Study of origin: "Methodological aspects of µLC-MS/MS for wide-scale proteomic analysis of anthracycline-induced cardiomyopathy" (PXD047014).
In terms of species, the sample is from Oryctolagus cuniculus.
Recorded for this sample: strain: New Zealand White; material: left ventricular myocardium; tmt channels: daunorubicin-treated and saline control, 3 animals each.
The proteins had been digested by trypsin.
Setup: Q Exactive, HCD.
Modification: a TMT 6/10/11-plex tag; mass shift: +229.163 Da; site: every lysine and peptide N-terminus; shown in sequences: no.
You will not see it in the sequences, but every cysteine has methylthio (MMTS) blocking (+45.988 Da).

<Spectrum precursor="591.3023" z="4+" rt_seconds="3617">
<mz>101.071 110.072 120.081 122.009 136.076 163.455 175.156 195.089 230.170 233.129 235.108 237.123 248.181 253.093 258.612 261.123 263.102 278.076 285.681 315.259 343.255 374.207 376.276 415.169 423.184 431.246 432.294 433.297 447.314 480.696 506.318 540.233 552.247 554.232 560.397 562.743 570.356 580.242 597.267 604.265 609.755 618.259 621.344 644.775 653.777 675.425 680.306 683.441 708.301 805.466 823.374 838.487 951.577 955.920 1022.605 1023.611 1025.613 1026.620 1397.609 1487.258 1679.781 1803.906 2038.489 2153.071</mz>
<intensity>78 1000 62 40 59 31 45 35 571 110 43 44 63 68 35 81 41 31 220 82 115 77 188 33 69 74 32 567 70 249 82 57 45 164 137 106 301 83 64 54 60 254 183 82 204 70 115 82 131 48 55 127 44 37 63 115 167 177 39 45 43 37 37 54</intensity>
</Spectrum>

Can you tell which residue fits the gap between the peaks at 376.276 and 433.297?
The gap comes to 57.021. The residue that fits is glycine (G), residue mass 57.021.

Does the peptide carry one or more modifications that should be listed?
No, none.

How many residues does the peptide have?
Length: 16 residues.

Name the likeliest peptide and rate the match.
SNCQHDFQAPYLLHGK
Confidence: 99%
Other possibilities: none found

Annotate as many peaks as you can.
101.07: imm. Q, 110.07: imm. H, 120.08: imm. F, 136.08: imm. Y, 195.09: int HG, 230.17: intact tag, 233.13: int PY-CO, 235.11: int DF-CO, 253.09: int HD, 261.12: int PY, 263.10: int DF, 285.68: y3++, 374.21: int PYL, 376.28: y1, 423.18: b5++, 431.25: b2, 433.30: y2, 480.70: b6++, 552.25: a3, 554.23: b7++, 570.36: y3, 580.24: b3, 618.26: b8++, 644.78: b9-H2O++, 653.78: b9++, 680.31: a4, 683.44: y4, 708.30: b4

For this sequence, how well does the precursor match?
Computed m/z 591.3014, giving +1.6 ppm error.

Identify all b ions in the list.
b2, b3, b4, b5, b6, b7, b8 and b9.

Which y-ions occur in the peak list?
y1, y2, y3 and y4.

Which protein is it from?
MICOS complex subunit MIC10 (MICOS10, G1SUD9), residues 56 to 71.